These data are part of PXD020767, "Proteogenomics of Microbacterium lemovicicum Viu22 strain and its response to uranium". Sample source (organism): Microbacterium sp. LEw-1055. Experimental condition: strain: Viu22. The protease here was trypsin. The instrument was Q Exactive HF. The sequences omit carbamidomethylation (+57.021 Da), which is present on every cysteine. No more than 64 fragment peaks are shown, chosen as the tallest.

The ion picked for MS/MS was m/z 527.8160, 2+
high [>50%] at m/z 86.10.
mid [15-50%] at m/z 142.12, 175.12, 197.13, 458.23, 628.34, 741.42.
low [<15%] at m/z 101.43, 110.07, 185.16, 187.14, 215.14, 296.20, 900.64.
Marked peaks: 86.10 -> Imm-L/I, 175.12 -> y1, 187.14 -> a2, 197.13 -> b2-H2O, 215.14 -> b2, 296.20 -> b3-H2O, 458.23 -> y4, 628.34 -> y6, 741.42 -> y7
Best hit: LTVIGLPGER (secure, 99%)
Mods: none
Bond coverage: 5 of 9
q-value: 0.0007
Observed mass: 1053.617 Da
Order not fixed by the main ion series: L1-T2, G5-L6, P7-E9